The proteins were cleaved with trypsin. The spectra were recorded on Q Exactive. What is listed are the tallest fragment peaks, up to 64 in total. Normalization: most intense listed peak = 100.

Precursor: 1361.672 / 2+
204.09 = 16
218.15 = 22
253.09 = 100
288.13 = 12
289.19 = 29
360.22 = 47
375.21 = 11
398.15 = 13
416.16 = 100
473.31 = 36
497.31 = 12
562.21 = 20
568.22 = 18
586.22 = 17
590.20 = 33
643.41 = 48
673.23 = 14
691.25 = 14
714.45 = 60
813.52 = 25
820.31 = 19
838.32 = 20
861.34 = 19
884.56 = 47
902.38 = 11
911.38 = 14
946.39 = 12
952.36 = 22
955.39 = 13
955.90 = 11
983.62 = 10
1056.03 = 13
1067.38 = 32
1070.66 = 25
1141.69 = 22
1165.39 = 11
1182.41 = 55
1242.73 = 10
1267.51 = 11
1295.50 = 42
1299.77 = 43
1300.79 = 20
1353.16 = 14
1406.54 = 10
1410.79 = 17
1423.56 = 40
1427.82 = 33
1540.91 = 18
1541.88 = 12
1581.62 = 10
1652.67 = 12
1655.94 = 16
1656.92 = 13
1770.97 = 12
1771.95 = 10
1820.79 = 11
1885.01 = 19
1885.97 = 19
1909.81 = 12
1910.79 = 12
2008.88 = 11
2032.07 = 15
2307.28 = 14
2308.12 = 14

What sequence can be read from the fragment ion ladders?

Neutral precursor mass: 2721.329 Da, from m/z 1361.672 at charge 2+.

We read the y series from the C-terminus, starting from water plus a proton (19.018):
y2 218.15: +199.13 = a gap that may be A + K (this step gives no order)
y3 289.19: +71.04 = A
y4 360.22: +71.03 = A
y5 473.31: +113.09 = L/I
y7 643.41: +170.10 = a gap that may be A + V, or G + L/I (this step gives no order)
y8 714.45: +71.04 = A
y9 813.52: +99.07 = V
y10 884.56: +71.04 = A
y11 983.62: +99.06 = V
y12 1070.66: +87.04 = S
y13 1141.69: +71.03 = A
y14 1242.73: +101.04 = T
y15 1299.77: +57.04 = G
y16 1427.82: +128.05 = Q
y17 1540.91: +113.09 = L/I
y18 1655.94: +115.03 = D
y19 1770.97: +115.03 = D
y20 1885.01: +114.04 = N
y21 2032.07: +147.06 = F
What is left from the last y ion to MH+: 690.27 = a gap, not read here

b series, read from the N-terminus, beginning at a proton (1.007):
b2 253.09: +252.08 = a gap that may be D + H (this step gives no order)
b3 416.16: +163.07 = Y
b 590.20: +174.04 = a gap, not read here
b 691.25: +101.05 = T
b 838.32: +147.07 = F
b 952.36: +114.04 = N
b 1067.38: +115.02 = D
b 1182.41: +115.03 = D
b 1295.50: +113.09 = L/I
b 1423.56: +128.06 = Q
b 1581.62: +158.06 = a gap that may be A + S, or G + T (this step gives no order)
b 1652.67: +71.05 = A
b 1909.81: +257.14 = a gap that may be E + K, or R + T (this step gives no order)
b 2008.88: +99.07 = V

These singly charged ions give only part of the sequence: [252.08 Da]Y[174.04 Da]TFNDDLQGTASVAVA[170.10 Da]LAA[199.13 Da]. Each L may be isoleucine.

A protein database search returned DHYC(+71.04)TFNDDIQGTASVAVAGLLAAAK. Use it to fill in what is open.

The gap of 252.08 is DH, calculated 252.086.
The gap of 174.04 is C(+71.04), calculated 174.046.
The gap of 170.10 is GL, calculated 170.106.
The gap of 199.13 is AK, calculated 199.132.
Its calculated mass is 2721.307 Da, and the precursor gives 2721.329.

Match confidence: fairly high, 90%
Peak annotations: 218.15 is y2 | 253.09 is b2 | 289.19 is y3 | 360.22 is y4 | 398.15 is b3-H2O | 416.16 is b3 | 473.31 is y5 | 562.21 is a4 | 590.20 is b4 | 643.41 is y7 | 673.23 is b5-H2O | 691.25 is b5 | 714.45 is y8 | 813.52 is y9 | 820.31 is b6-H2O | 838.32 is b6 | 861.34 is b15-H2O 2+ | 884.56 is y10 | 911.38 is b16-NH3 2+ | 946.39 is b17-H2O 2+ | 952.36 is b7 | 983.62 is y11 | 1067.38 is b8 | 1070.66 is y12 | 1141.69 is y13 | 1165.39 is b9-NH3 | 1182.41 is b9 | 1242.73 is y14 | 1267.51 is a10 | 1295.50 is b10 | 1299.77 is y15 | 1353.16 is precursor-NH3 2+ | 1406.54 is b11-NH3 | 1410.79 is y16-NH3 | 1423.56 is b11 | 1427.82 is y16 | 1540.91 is y17 | 1581.62 is b13 | 1652.67 is b14 | 1655.94 is y18 | 1770.97 is y19 | 1885.01 is y20 | 1909.81 is b17 | 2008.88 is b18 | 2032.07 is y21